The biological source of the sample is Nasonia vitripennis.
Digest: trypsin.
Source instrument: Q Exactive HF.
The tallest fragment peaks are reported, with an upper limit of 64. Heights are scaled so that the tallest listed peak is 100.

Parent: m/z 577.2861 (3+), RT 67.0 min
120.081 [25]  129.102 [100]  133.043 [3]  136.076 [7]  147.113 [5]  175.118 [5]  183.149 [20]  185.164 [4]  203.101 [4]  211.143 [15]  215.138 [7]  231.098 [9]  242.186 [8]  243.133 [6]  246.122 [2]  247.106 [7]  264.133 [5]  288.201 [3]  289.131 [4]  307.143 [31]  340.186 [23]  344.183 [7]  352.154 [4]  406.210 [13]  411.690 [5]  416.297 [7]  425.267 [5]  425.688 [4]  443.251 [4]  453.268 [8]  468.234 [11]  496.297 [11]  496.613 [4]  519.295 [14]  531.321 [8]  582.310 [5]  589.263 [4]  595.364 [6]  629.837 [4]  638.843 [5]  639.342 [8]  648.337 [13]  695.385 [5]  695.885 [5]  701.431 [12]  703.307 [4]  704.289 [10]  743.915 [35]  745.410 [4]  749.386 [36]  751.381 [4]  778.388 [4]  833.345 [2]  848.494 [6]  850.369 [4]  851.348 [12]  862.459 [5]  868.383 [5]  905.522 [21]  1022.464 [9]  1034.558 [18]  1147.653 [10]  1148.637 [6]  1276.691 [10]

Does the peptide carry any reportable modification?
Yes. Modification entry: carbamidomethylation on C13.

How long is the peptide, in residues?
14 residues in total.

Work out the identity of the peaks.
129.102: y1-H2O, 749.386: y6, 307.143: y2, 120.081: Imm-F, 519.295: y4, 406.210: y3, 648.337: y5, 851.348: b7-NH3, 704.289: b6-NH3, 344.183: internal ITE, 136.076: Imm-Y, 147.113: y1, 868.383: b7, 264.133: a2, 589.263: b5-NH3, 352.154: b6-H2O^2, 850.369: b7-H2O, 425.688: b7-H2O^2, 703.307: b6-H2O, 289.131: y2-H2O, 443.251: internal TELV, 133.043: Imm-C(cam)

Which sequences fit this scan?
QYGKEDFITELVC[Carbamidomethyl]K (prob. 0.99)
Likely interfering peptide: IKPLEIEGFGIDKLR (3+), giving 175.118: y1, 242.186: b2, 288.201: y2, 416.297: y3, 531.321: y4, 701.431: y6, 848.494: y7, 905.522: y8, 1034.558: y9, 1276.691: y11